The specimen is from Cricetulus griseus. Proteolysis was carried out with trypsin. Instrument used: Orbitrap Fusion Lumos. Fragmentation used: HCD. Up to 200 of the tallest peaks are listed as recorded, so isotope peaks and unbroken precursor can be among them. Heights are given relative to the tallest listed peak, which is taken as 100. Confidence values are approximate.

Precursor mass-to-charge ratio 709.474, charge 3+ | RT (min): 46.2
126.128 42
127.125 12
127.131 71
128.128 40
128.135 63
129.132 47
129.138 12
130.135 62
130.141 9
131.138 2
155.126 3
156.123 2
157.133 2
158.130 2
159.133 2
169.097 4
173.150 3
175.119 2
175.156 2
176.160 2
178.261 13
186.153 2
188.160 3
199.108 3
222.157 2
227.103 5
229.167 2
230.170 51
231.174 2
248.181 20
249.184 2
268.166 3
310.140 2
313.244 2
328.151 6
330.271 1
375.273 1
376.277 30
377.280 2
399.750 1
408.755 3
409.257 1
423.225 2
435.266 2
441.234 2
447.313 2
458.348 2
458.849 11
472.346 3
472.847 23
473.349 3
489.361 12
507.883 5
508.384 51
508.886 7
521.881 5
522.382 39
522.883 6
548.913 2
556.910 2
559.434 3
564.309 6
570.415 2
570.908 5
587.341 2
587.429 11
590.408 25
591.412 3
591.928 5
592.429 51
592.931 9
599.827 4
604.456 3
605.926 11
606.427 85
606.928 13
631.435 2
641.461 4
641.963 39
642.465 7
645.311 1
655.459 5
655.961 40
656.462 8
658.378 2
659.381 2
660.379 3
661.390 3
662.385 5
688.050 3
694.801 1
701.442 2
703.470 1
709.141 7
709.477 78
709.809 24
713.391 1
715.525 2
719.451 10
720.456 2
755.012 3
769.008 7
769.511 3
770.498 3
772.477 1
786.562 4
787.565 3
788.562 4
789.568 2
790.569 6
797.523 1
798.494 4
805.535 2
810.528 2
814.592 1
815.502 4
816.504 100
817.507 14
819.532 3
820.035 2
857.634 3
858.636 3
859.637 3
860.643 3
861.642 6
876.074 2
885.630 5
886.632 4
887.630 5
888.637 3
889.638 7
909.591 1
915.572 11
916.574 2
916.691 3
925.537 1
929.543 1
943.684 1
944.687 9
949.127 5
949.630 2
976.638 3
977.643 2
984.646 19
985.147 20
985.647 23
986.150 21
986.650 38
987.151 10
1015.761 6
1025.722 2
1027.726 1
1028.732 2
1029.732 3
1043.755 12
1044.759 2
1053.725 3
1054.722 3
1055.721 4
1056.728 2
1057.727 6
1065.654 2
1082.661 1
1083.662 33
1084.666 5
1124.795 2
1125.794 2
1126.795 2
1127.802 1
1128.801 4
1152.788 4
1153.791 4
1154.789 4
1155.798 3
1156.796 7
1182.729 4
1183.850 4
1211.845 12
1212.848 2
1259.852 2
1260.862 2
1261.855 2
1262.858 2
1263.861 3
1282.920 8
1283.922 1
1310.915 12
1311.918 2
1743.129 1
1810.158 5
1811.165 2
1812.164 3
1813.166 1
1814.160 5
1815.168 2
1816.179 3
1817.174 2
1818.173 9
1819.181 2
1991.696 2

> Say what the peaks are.
376.277 y1, 489.361 y2, 590.408 y3, 719.451 y4, 816.504 y5, 408.755 y5++, 915.572 y6, 1083.662 y8, 1182.729 y9, 770.498 y10++, 587.429 b1, 944.687 b2, 472.847 b2++, 1043.755 b3, 522.382 b3++, 570.908 b4++, 1211.845 b5, 606.427 b5++, 1310.915 b6, 655.961 b6++, 769.008 b8++, 819.532 b9++, 876.074 b10++, 701.442 y4-H2O, 798.494 y5-H2O, 399.750 y5-H2O++, 1065.654 y8-H2O, 810.528 b9-H2O++, 559.434 a1, 916.691 a2, 1015.761 a3, 1183.850 a5, 1282.920 a6, 703.470 p-H2O+++, 709.477 p+++, 169.097 internal PA, 199.108 internal PE-CO, 227.103 internal PE, 268.166 internal VPA, 310.140 internal PET-H2O, 328.151 internal PET, 441.234 internal PETL, 230.170 tag ion, 126.128 reporter ion, 127.125 reporter ion, 127.131 reporter ion, 128.128 reporter ion, 128.135 reporter ion, 129.132 reporter ion, 129.138 reporter ion, 130.135 reporter ion, 130.141 reporter ion, 131.138 reporter ion, 231.174 tag ion 13C, 377.280 y1 13C, 409.257 y5++ 13C, 473.349 b2++ 13C, 522.883 b3++ 13C, 591.412 y3 13C, 606.928 b5++ 13C, 656.462 b6++ 13C, 709.809 p+++ 13C, 720.456 y4 13C, 769.511 b8++ 13C, 817.507 y5 13C, 820.035 b9++ 13C, 916.574 y6 13C, 1044.759 b3 13C, 1084.666 y8 13C, 1212.848 b5 13C, 1283.922 a6 13C, 1311.918 b6 13C

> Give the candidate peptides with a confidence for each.
1. [+229.1629]-K[+229.1629]K[+229.1629]VPAVPETLK[+229.1629] - 99%

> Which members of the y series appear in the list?
y1, y2, y3, y4, y5, y6, y8, y9 and y10.